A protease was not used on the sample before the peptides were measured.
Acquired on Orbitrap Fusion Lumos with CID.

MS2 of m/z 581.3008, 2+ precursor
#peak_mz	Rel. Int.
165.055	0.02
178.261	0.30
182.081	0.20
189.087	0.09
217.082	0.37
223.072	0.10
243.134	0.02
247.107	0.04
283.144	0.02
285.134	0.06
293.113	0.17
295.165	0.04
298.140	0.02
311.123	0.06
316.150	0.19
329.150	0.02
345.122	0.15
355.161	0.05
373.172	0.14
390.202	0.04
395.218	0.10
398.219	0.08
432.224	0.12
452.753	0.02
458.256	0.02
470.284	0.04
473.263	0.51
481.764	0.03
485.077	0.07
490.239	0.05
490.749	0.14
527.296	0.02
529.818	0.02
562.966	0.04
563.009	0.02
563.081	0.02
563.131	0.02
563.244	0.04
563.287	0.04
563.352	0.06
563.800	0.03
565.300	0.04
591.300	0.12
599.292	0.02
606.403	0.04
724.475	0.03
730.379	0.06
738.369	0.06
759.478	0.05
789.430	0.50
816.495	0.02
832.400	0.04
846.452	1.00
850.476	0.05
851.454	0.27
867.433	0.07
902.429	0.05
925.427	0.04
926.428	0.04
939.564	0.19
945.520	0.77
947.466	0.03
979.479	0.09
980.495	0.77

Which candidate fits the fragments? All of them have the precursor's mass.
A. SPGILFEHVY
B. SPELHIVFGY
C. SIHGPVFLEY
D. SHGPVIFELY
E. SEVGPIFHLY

Final answer: E, SEVGPIFHLY.

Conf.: near certain, 99%
Peak identities: 182.081: y1+, 189.087: a2+, 217.082: b2+, 285.134: internal FH, 295.165: y2+, 298.140: b3-H2O+, 316.150: b3+, 355.161: b4-H2O+, 373.172: b4+, 395.218: y6++, 398.219: internal IFH, 432.224: y3+, 473.263: y8++, 565.300: b6-H2O+, 730.379: b7+, 789.430: y6+, 846.452: y7+, 867.433: b8+, 945.520: y8+